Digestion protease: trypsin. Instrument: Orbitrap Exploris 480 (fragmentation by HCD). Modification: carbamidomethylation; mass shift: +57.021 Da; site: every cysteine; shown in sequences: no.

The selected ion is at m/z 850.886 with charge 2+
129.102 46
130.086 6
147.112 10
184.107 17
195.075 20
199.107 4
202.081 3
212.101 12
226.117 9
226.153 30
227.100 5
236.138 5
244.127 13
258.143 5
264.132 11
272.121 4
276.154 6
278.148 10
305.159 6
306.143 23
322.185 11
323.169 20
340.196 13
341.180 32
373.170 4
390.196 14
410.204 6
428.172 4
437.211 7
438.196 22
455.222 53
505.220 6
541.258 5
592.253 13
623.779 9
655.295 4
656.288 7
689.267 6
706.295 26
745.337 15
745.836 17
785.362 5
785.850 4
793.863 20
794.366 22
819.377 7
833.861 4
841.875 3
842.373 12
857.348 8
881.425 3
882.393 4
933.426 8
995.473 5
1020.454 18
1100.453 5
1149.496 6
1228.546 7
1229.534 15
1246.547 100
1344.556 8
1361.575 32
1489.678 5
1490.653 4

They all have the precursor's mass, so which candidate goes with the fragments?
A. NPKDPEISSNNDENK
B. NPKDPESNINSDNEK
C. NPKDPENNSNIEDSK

Choice B (NPKDPESNINSDNEK). A count of matched b and y ions gives 16 for A, 22 for B and 12 for C.

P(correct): 0.99
Ions assigned: 129.102 [y1-H2O] | 130.086 [y1-NH3] | 147.112 [y1] | 184.107 [a2] | 195.075 [b2-NH3] | 199.107 [internal PE-CO] | 202.081 [internal SN] | 212.101 [b2] | 226.153 [internal PK] | 227.100 [internal PE] | 244.127 [internal KD] | 258.143 [y2-H2O] | 276.154 [y2] | 322.185 [b3-H2O] | 323.169 [b3-NH3] | 340.196 [b3] | 341.180 [internal PKD] | 373.170 [y3-NH3] | 390.196 [y3] | 428.172 [internal PESN] | 437.211 [b4-H2O] | 438.196 [b4-NH3] | 455.222 [b4] | 505.220 [y4] | 541.258 [internal PESNI] | 592.253 [y5] | 623.779 [y11++] | 656.288 [b12++] | 689.267 [y6-NH3] | 706.295 [y6] | 745.337 [y13++] | 745.836 [y13++ isotope] | 793.863 [y14++] | 794.366 [y14++ isotope] | 819.377 [y7] | 841.875 [p-H2O++] | 842.373 [p-NH3++] | 882.393 [b8] | 933.426 [y8] | 995.473 [b9] | 1020.454 [y9] | 1149.496 [y10] | 1228.546 [y11-H2O] | 1246.547 [y11] | 1344.556 [y12-NH3] | 1361.575 [y12] | 1489.678 [y13]